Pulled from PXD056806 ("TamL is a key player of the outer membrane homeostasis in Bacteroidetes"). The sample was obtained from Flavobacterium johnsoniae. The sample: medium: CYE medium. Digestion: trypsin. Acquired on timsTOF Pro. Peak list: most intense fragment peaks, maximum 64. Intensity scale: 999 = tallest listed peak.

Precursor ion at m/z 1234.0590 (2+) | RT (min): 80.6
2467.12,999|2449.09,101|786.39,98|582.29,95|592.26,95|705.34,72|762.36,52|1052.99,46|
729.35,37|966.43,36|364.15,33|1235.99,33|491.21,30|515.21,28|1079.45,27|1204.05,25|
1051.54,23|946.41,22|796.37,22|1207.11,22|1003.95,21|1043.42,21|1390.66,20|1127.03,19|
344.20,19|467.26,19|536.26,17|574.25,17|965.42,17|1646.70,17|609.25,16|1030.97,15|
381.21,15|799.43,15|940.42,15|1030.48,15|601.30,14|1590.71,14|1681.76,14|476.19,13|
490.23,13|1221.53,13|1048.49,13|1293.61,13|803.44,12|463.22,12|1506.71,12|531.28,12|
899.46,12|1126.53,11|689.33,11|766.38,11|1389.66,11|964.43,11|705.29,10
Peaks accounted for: y3 (381.21); y5 (582.29); y6 (729.35); y7 (786.39); y8 (899.46); y9 (1030.48); y12 (1389.66); y14 (1590.71); b3 (364.15); b4 (463.22); b5 (592.26); b6 (705.34); b7 (762.36); b9 (964.43); b15 (1681.76); b5-H2O (574.25); b9-H2O (946.41); precursor (2467.12); internal-DFVE (491.21)
Likeliest peptide: TDFVELGN[Deamidated]SNPDFMLGFSNSFK, probability 0.95
Chemical formula: C111H159N25O37S
Monoisotopic mass: 2466.1049 Da
Precursor mass error: -0.6 ppm
Matched intensity: 69%
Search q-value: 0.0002
Protein's organism: Flavobacterium johnsoniae
Order not fixed by the main ion series: T1-F3, P11-F13, S18-N19, S20-K22